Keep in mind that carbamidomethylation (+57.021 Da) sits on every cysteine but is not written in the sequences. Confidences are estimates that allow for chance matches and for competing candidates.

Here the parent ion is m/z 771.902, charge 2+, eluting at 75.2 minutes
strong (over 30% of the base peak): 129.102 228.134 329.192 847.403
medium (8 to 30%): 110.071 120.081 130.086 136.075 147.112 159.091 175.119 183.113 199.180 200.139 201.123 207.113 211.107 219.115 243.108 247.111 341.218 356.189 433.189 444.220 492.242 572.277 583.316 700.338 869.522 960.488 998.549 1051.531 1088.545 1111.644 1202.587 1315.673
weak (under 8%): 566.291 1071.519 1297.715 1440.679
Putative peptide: ININQLFQQDPGR [almost certain]
Modifications: none
Chemical formula: C67H107N21O21
Share of listed intensity explained: 63%
Backbone bonds with an ion: 10 of 12
From protein: Glucose-6-phosphate isomerase (100115189, A0A7M6UW58)
Measured neutral mass: 1541.789 Da
Order not fixed by the main ion series: I1-N2, P11-G12
Fragment ions: 120.081: Imm-F, 175.119: y1, 200.139: a2, 211.107: b2-17, 228.134: b2, 243.108: int. NQ, 329.192: y3, 341.218: b3, 356.189: int. INQ, 444.220: y4, 566.291: b5-17, 572.277: y5, 583.316: b5, 700.338: y6, 847.403: y7, 960.488: y8, 1071.519: y9-17, 1088.545: y9, 1202.587: y10, 1315.673: y11

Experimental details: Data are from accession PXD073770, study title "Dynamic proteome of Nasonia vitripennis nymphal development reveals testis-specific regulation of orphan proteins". The sample material stems from Nasonia vitripennis. Protease for the digest: trypsin. Instrument used: Q Exactive HF.